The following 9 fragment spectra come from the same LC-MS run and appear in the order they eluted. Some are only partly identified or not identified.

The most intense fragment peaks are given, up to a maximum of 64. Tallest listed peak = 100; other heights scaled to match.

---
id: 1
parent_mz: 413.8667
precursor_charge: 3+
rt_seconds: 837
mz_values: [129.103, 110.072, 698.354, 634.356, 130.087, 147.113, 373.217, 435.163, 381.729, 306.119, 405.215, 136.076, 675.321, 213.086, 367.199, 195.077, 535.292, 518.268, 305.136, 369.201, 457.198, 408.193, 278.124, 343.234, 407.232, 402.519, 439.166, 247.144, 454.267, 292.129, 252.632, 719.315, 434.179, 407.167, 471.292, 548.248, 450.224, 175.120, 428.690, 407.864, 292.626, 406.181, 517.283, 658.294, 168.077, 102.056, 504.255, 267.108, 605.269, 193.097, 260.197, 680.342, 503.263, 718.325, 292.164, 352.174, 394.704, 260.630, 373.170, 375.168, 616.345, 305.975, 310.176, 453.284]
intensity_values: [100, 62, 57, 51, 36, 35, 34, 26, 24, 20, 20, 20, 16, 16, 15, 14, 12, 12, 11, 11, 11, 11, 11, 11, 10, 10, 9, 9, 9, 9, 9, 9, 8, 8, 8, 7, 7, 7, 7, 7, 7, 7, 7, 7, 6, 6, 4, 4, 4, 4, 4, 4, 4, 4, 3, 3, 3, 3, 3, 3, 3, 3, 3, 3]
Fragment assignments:
- y1, 147.113
- y2, 310.176
- y3, 367.199
- y4, 504.255
- y4^2+, 252.632
- y6, 675.321
- y7^2+, 394.704
- y9^3+, 352.174
- y1-H2O, 129.103
- y1-NH3, 130.087
- y2-H2O, 292.164
- y6-NH3, 658.294
- y8-H2O^2+, 450.224
- b2-H2O, 168.077
- b3-H2O, 305.136
- b3-NH3, 306.119
- b4-H2O, 434.179
- b4-NH3, 435.163
- b5-NH3, 548.248
- b6-NH3, 605.269
- b7-H2O, 718.325
- b7-NH3, 719.315
- b8-NH3^2+, 428.690
- b9-NH3^2+, 457.198
- parent-H2O^3+, 407.864
- parent-NH3^3+, 408.193
- int(HE), 267.108
- immonium E, 102.056
- immonium H, 110.072
- immonium Y, 136.076
Putative IDs:
1. QGHEIGNHGYK (near certain, 99%)
Precursor mass error: -0.8 ppm | Cleavages seen: 7 of 10 | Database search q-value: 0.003 | Protein match: Polysaccharide deacetylase (CD630_13190, Q18BI3)

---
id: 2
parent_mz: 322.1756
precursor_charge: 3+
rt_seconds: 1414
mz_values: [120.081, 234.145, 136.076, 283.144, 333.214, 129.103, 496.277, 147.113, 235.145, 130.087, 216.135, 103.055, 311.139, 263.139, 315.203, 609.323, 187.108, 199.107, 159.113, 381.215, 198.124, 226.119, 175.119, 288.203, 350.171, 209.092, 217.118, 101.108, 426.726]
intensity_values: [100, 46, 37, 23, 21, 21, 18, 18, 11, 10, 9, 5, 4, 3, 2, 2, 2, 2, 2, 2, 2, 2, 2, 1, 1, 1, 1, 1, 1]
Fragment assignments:
- y1, 147.113
- y2, 234.145
- y3^2+, 199.107
- y4, 496.277
- y1-H2O, 129.103
- y1-NH3, 130.087
- y2-H2O, 216.135
- y2-NH3, 217.118
- b4-H2O^2+, 226.119
- a1, 101.108
- int(VY-CO), 235.145
- int(VY), 263.139
- int(VYS), 350.171
- immonium Y, 136.076
Putative IDs:
1. KPDQVYSK (very likely, 85%)
Precursor mass error: +2.5 ppm | Cleavages seen: 4 of 7 | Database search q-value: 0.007 | Protein match: Penicillin-binding protein 1A (KRM00_003738, A0AAN5VQ05)

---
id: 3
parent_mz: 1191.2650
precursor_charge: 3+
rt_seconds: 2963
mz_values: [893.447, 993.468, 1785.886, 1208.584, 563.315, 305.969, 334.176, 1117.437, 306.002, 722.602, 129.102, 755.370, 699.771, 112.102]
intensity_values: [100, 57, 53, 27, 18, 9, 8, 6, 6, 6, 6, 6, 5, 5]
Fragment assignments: -
Putative IDs: no peptide assigned

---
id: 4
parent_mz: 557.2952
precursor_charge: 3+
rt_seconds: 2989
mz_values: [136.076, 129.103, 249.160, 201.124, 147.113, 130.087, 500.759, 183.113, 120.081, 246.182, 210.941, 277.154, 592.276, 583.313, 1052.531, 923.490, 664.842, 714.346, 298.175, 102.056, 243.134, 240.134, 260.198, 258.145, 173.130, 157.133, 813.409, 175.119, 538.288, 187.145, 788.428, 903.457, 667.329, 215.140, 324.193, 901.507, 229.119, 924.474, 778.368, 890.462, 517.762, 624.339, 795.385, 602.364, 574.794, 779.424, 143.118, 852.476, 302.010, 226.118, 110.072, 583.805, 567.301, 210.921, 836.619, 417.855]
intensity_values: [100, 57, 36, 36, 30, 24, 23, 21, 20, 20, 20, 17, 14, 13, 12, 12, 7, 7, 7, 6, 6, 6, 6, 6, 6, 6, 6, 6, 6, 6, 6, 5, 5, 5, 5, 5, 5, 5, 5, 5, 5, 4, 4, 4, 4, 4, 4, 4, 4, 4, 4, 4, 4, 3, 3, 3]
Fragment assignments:
- y1, 147.113
- y2, 246.182
- y4, 538.288
- y5, 667.329
- y6, 795.385
- y7, 923.490
- y8, 1052.531
- y9^2+, 583.313
- y10^2+, 664.842
- b2, 229.119
- y1-H2O, 129.103
- y1-NH3, 130.087
- y6-NH3, 778.368
- y8-H2O^2+, 517.762
- y9-NH3^2+, 574.794
- b3-H2O, 324.193
- a1, 102.056
- a2, 201.124
- int(IE-CO), 215.140
- int(EK-H2O), 240.134
- int(IE), 243.134
- int(LY-CO), 249.160
- int(EK), 258.145
- int(LY), 277.154
- immonium Y, 136.076
Putative IDs:
1. EVLYIEKQEYEVK (near certain, 99%)
Precursor mass error: +1.6 ppm | Cleavages seen: 10 of 12 | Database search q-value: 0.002

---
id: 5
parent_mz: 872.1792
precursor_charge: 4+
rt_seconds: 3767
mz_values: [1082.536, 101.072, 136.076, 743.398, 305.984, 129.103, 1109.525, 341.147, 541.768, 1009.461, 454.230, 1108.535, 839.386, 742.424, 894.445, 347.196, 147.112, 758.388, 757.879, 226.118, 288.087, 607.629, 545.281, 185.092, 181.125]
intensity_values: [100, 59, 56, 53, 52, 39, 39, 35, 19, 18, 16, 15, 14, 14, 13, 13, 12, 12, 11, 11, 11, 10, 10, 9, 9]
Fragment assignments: -
Putative IDs: unidentified

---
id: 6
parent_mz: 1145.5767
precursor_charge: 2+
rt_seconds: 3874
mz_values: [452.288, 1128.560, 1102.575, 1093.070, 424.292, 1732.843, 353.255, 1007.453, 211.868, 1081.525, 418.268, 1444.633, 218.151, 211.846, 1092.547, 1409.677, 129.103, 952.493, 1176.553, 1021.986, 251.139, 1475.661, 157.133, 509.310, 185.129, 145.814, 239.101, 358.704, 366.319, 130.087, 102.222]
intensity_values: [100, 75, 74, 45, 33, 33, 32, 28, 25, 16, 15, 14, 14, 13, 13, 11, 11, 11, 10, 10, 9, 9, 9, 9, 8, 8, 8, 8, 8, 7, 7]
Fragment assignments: -
Putative IDs: not identified

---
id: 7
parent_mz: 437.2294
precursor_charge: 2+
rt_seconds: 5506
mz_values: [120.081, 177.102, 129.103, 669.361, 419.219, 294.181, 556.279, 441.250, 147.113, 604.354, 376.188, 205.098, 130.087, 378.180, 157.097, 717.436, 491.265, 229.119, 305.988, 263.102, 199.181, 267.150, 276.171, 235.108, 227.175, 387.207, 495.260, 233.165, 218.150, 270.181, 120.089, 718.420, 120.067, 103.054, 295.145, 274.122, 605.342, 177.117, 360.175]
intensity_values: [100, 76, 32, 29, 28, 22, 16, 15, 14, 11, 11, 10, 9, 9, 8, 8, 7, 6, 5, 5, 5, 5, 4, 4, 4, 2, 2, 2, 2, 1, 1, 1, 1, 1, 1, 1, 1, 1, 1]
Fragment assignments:
- y1, 147.113
- y2, 294.181
- y3, 441.250
- y4, 556.279
- y5, 669.361
- b2, 205.098
- y1-H2O, 129.103
- y1-NH3, 130.087
- y2-H2O, 276.171
- a2, 177.102
- int(LD), 229.119
- int(DF-CO), 235.108
- int(DF), 263.102
- int(FF-CO), 267.150
- int(FF), 295.145
- int(FLD), 376.188
- immonium F, 120.081
Putative IDs:
1. GFLDFFK (very likely, 95%)
Precursor mass error: +1.2 ppm | Cleavages seen: 5 of 6 | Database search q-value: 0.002 | Protein match: Exodeoxyribonuclease (exoA, Q18BK4)

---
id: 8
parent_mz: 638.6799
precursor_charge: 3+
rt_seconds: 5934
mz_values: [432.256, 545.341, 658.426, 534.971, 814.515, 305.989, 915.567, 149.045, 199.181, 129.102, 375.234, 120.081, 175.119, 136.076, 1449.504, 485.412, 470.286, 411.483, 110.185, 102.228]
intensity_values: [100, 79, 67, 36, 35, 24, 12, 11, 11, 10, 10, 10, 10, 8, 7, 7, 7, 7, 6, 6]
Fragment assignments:
- y1, 175.119
- y3, 375.234
- y4, 432.256
- y5, 545.341
- y6, 658.426
- y8, 814.515
- y9, 915.567
Putative IDs:
1. GGTANLQDELTGVLIGLSR (very likely, 90%)
Precursor mass error: -2.1 ppm | Cleavages seen: 7 of 18 | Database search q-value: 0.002 | Protein match: Hydroxylamine reductase (hcp, Q185V5)

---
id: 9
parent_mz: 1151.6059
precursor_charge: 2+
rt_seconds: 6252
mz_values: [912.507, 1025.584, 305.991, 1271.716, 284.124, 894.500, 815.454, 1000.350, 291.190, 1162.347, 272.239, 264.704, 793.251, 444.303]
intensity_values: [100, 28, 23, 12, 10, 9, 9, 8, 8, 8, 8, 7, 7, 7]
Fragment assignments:
- y7, 815.454
- y8, 912.507
- y9, 1025.584
- y11, 1271.716
- y8-H2O, 894.500
- int(PEG), 284.124
Putative IDs:
1. EVC[Carbamidomethyl]PEGVFIFVLPPSLEELK (toss-up, 60%)

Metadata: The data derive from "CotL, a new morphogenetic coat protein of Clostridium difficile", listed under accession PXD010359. Sample from Clostridioides difficile 630. The study characterises CotL, a spore coat protein of Clostridioides difficile needed for assembly of the spore coat and exosporium. Shotgun proteomics of purified spores was used to identify spore proteins. Only one run, from strain 630 spores, is deposited here. Enzymatic digestion was performed using trypsin. Instrument = Q Exactive HF; fragmentation = HCD.